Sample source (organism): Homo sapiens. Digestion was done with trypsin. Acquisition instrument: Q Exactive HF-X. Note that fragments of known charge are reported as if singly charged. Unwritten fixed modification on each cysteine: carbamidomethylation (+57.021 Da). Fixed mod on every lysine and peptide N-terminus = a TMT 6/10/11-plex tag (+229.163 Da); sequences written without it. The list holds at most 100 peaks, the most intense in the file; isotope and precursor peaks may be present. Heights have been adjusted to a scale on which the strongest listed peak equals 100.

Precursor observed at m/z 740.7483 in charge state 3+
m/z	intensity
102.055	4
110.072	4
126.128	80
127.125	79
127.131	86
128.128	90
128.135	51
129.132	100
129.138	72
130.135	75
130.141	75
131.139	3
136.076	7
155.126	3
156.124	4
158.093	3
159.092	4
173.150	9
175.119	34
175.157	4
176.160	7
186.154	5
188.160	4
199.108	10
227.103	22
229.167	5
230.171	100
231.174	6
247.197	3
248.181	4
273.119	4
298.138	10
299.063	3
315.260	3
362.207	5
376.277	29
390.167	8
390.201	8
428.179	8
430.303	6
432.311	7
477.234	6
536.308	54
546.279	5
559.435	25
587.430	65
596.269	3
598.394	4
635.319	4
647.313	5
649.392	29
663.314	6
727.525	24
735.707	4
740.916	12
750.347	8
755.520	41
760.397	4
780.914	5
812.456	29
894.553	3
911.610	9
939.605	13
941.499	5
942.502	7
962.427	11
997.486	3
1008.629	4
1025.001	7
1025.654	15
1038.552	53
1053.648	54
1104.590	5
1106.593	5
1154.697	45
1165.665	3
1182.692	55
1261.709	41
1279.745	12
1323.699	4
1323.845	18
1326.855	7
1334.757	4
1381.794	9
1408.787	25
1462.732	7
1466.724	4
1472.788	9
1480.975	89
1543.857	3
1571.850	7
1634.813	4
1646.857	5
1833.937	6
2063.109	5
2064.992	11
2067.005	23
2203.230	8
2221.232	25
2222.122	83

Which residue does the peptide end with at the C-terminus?
K, lysine.

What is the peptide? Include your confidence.
KPAPSNEPEYLCK, probability 0.99

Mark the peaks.
cleaved tag	230.171
reporter	129.132
reporter	128.128
reporter	127.131
reporter	126.128
reporter	127.125
reporter	130.135
reporter	130.141
reporter	129.138
b1	587.430
b7	1182.692
b6	1053.648
y2	536.308
y6	1038.552
reporter	128.135
a7	1154.697
b3	755.520
y4	812.456
y1	376.277
y3	649.392
a1	559.435
b9	1408.787
a3	727.525
internal EP	227.103
a6	1025.654
b5	939.605
b8	1279.745
internal EP-CO	199.108
a5	911.610
internal PEY	390.167
internal PSNE	428.179
Imm-Y	136.076
b10	1571.850
cleaved tag M+1	231.174
y5	941.499
Imm-E	102.055
b7-NH3	1165.665
reporter	131.139
a10	1543.857
internal PAPSNE	596.269